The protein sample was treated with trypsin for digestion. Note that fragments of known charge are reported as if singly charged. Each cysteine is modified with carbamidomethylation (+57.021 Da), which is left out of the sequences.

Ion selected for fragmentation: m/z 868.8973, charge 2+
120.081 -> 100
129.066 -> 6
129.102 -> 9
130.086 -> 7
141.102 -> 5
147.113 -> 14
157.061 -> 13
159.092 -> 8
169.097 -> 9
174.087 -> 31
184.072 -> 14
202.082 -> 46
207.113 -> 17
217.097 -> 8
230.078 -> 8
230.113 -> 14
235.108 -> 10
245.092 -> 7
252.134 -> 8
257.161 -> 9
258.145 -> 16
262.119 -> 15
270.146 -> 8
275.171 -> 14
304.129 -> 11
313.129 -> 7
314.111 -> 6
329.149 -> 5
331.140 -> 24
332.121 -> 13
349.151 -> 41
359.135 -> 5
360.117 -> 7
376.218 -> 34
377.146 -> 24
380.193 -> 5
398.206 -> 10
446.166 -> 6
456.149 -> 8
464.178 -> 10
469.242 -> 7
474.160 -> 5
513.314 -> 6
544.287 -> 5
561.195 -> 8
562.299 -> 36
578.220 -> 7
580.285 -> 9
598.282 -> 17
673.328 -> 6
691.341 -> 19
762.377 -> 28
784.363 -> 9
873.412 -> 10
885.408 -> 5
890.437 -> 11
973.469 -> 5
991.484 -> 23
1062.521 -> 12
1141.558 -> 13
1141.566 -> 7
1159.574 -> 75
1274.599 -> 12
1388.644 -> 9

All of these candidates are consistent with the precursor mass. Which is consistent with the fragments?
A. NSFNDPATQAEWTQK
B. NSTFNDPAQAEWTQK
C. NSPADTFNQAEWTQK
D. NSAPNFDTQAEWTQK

Answer: A, NSFNDPATQAEWTQK. Number of matched b and y ions: 16 for A, 8 for B, 8 for C and 9 for D.

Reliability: 99%
Fragment annotation:
F immonium 120.081
y1-H2O 129.102
y1-NH3 130.086
internal PA-CO 141.102
y1 147.113
W immonium 159.092
internal PA 169.097
a2 174.087
b2-H2O 184.072
b2 202.082
internal SF-CO 207.113
internal SF-H2O 217.097
internal ND 230.078
internal TQ 230.113
internal SF 235.108
internal PAT-H2O 252.134
y2-H2O 257.161
y2-NH3 258.145
internal FN 262.119
internal PAT 270.146
y2 275.171
b3-H2O 331.140
b3-NH3 332.121
b3 349.151
y3 376.218
internal FND 377.146
internal PATQ 398.206
b4-NH3 446.166
internal SFND 464.178
internal PATQA 469.242
y4-H2O 544.287
b5-NH3 561.195
y4 562.299
b5 578.220
y10++ 580.285
internal PATQAE 598.282
y5-H2O 673.328
y5 691.341
y6 762.377
y7-NH3 873.412
y7 890.437
y8-H2O 973.469
y8 991.484
y9 1062.521
y10-H2O 1141.566
y10 1159.574
y11 1274.599
y12 1388.644